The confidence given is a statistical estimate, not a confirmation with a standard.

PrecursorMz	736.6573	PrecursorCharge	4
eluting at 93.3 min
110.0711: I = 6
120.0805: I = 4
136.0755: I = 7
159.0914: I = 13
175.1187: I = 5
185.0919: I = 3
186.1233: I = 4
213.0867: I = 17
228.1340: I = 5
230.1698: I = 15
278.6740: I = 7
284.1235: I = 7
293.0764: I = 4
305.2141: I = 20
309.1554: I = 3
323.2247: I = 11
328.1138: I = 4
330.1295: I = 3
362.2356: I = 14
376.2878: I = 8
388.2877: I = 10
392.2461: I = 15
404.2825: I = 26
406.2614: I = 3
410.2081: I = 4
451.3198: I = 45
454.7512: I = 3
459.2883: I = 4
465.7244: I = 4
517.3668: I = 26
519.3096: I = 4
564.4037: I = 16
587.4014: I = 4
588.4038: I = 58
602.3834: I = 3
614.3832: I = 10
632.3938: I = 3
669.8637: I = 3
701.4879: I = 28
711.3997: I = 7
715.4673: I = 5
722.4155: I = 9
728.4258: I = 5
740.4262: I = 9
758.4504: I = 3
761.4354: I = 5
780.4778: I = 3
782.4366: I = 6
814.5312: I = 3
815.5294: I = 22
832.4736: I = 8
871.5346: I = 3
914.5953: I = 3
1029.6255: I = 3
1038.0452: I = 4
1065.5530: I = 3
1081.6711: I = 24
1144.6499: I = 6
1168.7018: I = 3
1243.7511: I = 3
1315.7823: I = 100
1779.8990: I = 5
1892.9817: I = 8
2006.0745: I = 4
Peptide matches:
1) [TMTpro]-GPPPSWASEPERPSILSASELK[TMTpro] [90%]
Molecular formula: C120[13C]14H213N29[15N]4O40
Precursor mass error: +0.1 ppm
Explained intensity: 23%
Cleavages seen: 9 of 21
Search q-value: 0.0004
Protein match: Protein PRRC2C (Prrc2c, Q3TLH4)
Protein positions: 283-304
Measured neutral mass: 2942.600 Da
Order not fixed by the main ion series: P3-S5, W6-S14, S17-A18, S19-E20
Peak labels: imm. W at 159.09; tag ion at 305.21; b1 at 362.24; y1 at 451.32; b2 at 459.29; y2 at 564.40; b5-H2O at 722.42; b5 at 740.43; y4 at 780.48; b17-H2O 2+ at 1038.05; b14 at 1779.90; b15 at 1892.98; b16 at 2006.07

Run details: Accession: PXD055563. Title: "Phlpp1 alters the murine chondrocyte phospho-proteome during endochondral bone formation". Organism(s): Mus musculus. Experimental condition: material: chondrocytes; extract: total protein (unenriched); fraction: 05. Digest: trypsin. Data were collected on Orbitrap Fusion Lumos.